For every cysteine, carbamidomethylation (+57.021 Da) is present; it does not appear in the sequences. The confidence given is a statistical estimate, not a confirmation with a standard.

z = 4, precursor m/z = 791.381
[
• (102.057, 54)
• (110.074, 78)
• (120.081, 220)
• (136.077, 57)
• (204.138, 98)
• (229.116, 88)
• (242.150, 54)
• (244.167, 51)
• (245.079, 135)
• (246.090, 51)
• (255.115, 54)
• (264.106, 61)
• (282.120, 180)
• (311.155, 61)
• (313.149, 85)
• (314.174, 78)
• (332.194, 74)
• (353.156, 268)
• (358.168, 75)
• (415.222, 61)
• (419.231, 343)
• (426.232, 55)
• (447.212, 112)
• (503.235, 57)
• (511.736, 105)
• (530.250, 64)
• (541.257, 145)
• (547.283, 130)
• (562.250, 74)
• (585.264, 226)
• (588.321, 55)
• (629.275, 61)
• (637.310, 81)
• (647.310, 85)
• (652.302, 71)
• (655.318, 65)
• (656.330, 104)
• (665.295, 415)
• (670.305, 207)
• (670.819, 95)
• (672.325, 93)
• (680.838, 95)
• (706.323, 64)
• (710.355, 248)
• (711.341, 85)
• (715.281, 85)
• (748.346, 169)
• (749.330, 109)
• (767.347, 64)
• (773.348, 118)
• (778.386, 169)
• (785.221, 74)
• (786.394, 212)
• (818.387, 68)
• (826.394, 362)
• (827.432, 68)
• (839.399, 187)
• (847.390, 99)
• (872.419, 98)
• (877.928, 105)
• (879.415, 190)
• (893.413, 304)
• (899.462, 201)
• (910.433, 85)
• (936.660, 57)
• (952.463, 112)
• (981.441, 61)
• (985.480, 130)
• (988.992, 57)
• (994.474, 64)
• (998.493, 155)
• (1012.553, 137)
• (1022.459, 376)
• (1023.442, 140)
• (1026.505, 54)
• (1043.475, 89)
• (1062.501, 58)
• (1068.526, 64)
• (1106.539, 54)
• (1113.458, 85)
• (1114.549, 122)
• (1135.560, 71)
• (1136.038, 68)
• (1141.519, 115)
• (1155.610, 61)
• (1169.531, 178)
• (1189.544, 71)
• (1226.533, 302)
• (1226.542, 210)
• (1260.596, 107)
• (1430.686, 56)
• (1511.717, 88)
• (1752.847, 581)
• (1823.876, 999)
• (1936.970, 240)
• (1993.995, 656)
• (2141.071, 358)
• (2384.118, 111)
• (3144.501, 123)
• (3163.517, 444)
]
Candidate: GSHAPSGALDEFGIATGVEREELEYQSQGK (prob. 0.99)
Mods: none | Chemical formula: C135H208N38O50 | Theoretical neutral mass: 3161.4901 Da | Explained intensity: 61% | Bond coverage: 20 of 29 | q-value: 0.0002 | Precursor neutral mass: 3161.495 Da
Fragment assignments:
1823.876 → y16
1993.995 → y18
1752.847 → y15
665.295 → b8
1022.459 → b11
826.394 → y14++
2141.071 → y19
419.231 → y4
893.413 → b10
353.156 → b4
710.355 → y6
1936.970 → y17
585.264 → b12++
120.081 → imm. F
1226.542 → b13
670.305 → b14++
839.399 → y7
282.120 → b3
1169.531 → b12
748.346 → y12++
778.386 → b9
541.257 → y9++
245.079 → int DE
547.283 → y5
952.463 → y8
447.212 → b10++
511.736 → b11++
204.138 → y2
1511.717 → b16
313.149 → int APSG
637.310 → a8
110.074 → imm. H
332.194 → y3
1135.560 → y20++
818.387 → b24+++
530.250 → y5-NH3
264.106 → b3-H2O
1062.501 → y19-NH3++
136.077 → imm. Y
988.992 → y18-NH3++
426.232 → int PSGAL
102.057 → imm. E
242.150 → int GAL

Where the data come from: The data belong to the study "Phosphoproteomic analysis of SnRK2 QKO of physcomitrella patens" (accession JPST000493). Conditions of this sample: organism: Physcomitrella patens. Proteins were proteolysed with trypsin. MS used: TripleTOF 5600.